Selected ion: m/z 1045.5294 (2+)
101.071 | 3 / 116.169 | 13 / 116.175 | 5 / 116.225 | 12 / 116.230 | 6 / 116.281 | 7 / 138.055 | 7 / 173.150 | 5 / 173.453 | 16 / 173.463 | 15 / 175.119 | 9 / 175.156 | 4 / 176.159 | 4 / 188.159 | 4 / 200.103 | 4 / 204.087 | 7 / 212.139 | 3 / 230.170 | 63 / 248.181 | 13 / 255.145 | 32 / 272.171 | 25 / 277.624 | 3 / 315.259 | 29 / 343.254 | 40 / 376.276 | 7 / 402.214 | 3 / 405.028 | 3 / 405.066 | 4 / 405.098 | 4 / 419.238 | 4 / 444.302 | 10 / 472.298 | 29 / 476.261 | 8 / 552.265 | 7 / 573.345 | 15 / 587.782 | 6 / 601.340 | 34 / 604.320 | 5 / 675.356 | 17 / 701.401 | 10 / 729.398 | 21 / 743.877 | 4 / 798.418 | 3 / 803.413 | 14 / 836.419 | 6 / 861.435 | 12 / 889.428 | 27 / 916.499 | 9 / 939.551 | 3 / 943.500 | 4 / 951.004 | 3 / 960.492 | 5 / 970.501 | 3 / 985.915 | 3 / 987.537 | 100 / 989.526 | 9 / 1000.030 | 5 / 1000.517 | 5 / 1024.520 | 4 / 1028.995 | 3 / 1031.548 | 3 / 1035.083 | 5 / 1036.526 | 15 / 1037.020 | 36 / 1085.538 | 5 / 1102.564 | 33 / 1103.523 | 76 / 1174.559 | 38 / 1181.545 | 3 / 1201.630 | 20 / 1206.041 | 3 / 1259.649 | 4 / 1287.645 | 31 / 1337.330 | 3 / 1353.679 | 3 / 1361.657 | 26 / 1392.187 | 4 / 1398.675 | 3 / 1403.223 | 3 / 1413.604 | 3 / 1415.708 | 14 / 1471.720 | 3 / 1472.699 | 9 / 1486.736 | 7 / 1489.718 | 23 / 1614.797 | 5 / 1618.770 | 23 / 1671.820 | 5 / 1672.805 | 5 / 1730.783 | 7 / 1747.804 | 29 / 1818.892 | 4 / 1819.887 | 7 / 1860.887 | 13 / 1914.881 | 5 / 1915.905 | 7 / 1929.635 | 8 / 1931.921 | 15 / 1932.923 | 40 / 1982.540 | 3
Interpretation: (tmt)-LEEQC(cam)VDALQAQGFPR
Estimated probability: 99%
Modifications: a TMT 6/10/11-plex tag on the N-terminus and carbamidomethylation on C5
Molecular formula: C87[13C]4H145N24[15N]O29S
Mass error: -1.1 ppm
Bond coverage: 15 of 15
Source protein: 5-oxoprolinase (OPLAH, O14841)
Residues: 554-569
Species: Homo sapiens
Order not fixed by the main ion series: none
Ions assigned:
101.07 → imm Q
175.12 → y1
200.10 → internal QA
230.17 → cleaved tag
255.15 → y2-NH3
272.17 → y2
315.26 → a1
343.25 → b1
402.21 → y3-NH3
419.24 → y3
444.30 → a2
472.30 → b2
476.26 → y4
573.35 → a3
601.34 → b3
604.32 → y5
675.36 → y6
701.40 → a4
729.40 → b4
803.41 → y7
861.44 → a5
889.43 → b5
916.50 → y8
987.54 → y9
1036.53 → prec-H2O++
1037.02 → prec-NH3++
1085.54 → y10-NH3
1102.56 → y10
1103.52 → b7
1174.56 → b8
1201.63 → y11
1259.65 → a9
1287.65 → b9
1361.66 → y12
1398.68 → b10-NH3
1415.71 → b10
1471.72 → y13-H2O
1472.70 → y13-NH3
1486.74 → b11
1489.72 → y13
1614.80 → b12
1618.77 → y14
1671.82 → b13
1730.78 → y15-NH3
1747.80 → y15
1818.89 → b14
1819.89 → b14 iso1

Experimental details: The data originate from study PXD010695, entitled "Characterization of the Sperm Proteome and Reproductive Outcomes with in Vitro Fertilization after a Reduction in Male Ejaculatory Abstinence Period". organism=Homo sapiens. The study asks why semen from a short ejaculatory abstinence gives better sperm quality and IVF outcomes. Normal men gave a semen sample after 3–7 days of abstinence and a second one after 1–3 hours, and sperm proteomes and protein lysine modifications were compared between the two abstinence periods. Enzyme used for proteolysis: trypsin. The fragmentation method was HCD, and the measurements were made on Orbitrap Fusion.